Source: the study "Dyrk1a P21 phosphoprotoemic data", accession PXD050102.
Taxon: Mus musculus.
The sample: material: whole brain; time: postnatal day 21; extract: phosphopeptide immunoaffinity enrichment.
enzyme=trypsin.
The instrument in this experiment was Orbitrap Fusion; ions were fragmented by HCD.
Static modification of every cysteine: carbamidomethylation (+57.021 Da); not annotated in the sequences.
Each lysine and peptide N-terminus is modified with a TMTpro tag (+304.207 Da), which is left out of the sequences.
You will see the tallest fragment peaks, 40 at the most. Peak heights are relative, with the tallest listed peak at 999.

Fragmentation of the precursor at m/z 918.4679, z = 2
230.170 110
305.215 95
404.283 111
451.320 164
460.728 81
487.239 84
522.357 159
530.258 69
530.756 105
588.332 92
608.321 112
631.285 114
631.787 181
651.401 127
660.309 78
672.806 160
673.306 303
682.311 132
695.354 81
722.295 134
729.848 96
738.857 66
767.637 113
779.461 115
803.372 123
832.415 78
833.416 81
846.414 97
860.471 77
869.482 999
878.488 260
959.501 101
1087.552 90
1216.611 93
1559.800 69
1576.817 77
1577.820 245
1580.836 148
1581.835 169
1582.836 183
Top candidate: VS(ph)DEEIQEAK 0.99
PTMs: phosphorylation on S2
Calculated monoisotopic mass: 1834.9211 Da
Share of listed intensity explained: 39%
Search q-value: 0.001
From protein: Ankyrin-2 (Ank2, Q8C8R3)
Taxon: Mus musculus
Cleavage: one end was not made by the enzyme
Order taken from the database: S2-I6
What each peak is:
ion	m/z
y1	451.320
y2	522.357
y3	651.401
y4	779.461
b1	404.283
b3-H3PO4	588.332
b5-H3PO4	846.414
b6-H3PO4	959.501
b7-H3PO4	1087.552
b8-H3PO4	1216.611
prec-H3PO4 2+	869.482
cleaved tag	305.215